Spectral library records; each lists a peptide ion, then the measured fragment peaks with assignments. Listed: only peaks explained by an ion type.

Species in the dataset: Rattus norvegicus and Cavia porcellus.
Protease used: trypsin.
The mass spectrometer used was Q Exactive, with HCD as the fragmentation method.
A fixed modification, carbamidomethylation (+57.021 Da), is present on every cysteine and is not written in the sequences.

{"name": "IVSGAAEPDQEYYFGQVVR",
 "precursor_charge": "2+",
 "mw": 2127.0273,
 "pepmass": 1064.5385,
 "ms2": [[175.121, 254, "y1"], [185.093, 54, "internal PD-CO"], [185.166, 189, "a2"], [187.109, 52, "internal VS"], [198.089, 53, "internal SGA-H2O"], [200.105, 53, "internal GAA"], [201.089, 111, "internal AE"], [213.089, 99, "internal PD"], [213.162, 111, "b2"], [216.100, 295, "internal SGA"], [228.137, 59, "internal QV"], [244.095, 59, "internal DQ"], [258.110, 62, "internal QE"], [274.190, 60, "y2"], [285.159, 49, "internal GQV"], [287.138, 198, "internal SGAA"], [315.169, 85, "internal VSGA"], [327.135, 82, "internal YY"], [341.148, 141, "internal PDQ"], [373.260, 61, "y3"], [558.342, 207, "y5"], [633.258, 51, "internal PDQEY"], [705.413, 203, "y6"], [868.477, 223, "y7"], [1031.540, 321, "y8"], [1160.583, 166, "y9"], [1271.627, 111, "y10-NH3"], [1288.643, 360, "y10"], [1403.675, 94, "y11"], [1483.713, 68, "y12-NH3"], [1500.726, 999, "y12"], [1629.781, 105, "y13"], [1700.817, 112, "y14"]]}
Est. probability: 99%

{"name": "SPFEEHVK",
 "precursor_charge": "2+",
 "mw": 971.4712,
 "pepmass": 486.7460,
 "ms2": [[70.066, 999, "imm(P)"], [72.082, 245, "imm(V)"], [84.045, 73, "imm(E-H2O)"], [84.082, 341, "imm(K-NH3)"], [102.056, 64, "imm(E)"], [110.072, 208, "imm(H)"], [120.081, 349, "imm(F)"], [129.103, 423, "y1-H2O"], [130.087, 213, "y1-NH3"], [147.113, 267, "y1"], [157.098, 512, "a2"], [185.093, 186, "b2"], [209.141, 60, "internal HV-CO"], [217.134, 145, "internal PF-CO"], [228.172, 25, "y2-H2O"], [237.136, 99, "internal HV"], [245.129, 60, "internal PF"], [246.182, 79, "y2"], [249.099, 50, "internal EH-H2O"], [249.125, 37, "internal FE-CO"], [267.110, 85, "internal EH"], [277.120, 24, "internal FE"], [314.152, 27, "b3-H2O"], [366.178, 41, "internal EHV"], [378.143, 45, "internal EEH-H2O"], [383.241, 77, "y3"], [396.154, 80, "internal EEH"], [443.229, 95, "y7^2+"], [494.275, 22, "y4-H2O"], [495.221, 29, "internal EEHV"], [512.286, 45, "y4"], [543.221, 64, "internal FEEH"], [623.318, 24, "y5-H2O"], [640.277, 37, "internal PFEEH"], [641.331, 83, "y5"], [788.397, 90, "y6"]]}
Est. probability: 99%